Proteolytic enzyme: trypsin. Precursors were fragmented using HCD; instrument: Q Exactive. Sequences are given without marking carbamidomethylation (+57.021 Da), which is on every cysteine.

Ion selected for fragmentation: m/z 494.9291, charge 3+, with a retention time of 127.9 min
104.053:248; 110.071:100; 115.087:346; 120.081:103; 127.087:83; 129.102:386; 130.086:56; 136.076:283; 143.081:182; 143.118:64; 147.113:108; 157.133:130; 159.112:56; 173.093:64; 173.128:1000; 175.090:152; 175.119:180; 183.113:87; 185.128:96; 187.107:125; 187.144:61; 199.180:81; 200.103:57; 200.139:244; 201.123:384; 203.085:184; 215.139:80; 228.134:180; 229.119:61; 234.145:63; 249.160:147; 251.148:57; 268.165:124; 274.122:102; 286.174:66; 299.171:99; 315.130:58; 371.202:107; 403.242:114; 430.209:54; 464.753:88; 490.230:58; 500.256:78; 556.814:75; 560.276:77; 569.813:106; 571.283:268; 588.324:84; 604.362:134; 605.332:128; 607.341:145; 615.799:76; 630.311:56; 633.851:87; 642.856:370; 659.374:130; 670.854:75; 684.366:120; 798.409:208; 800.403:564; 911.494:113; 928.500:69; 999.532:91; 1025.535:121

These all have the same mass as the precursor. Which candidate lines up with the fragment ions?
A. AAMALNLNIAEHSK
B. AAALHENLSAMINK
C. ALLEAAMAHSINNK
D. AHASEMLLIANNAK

Answer: A (AAMALNLNIAEHSK). Looking at matched b and y ions, we get 13 for A, 3 for B, 2 for C and 1 for D.

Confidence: 0.99
Explained peaks:
m/z 104.053: Imm-M
m/z 110.071: Imm-H
m/z 115.087: a2
m/z 129.102: y1-H2O
m/z 130.086: y1-NH3
m/z 143.081: b2
m/z 147.113: y1
m/z 234.145: y2
m/z 274.122: b3
m/z 299.171: internal ALN
m/z 371.202: y3
m/z 430.209: internal MALN
m/z 569.813: y10 2+
m/z 571.283: y5
m/z 605.332: y11 2+
m/z 670.854: y12 2+
m/z 684.366: y6
m/z 798.409: y7
m/z 911.494: y8
m/z 1025.535: y9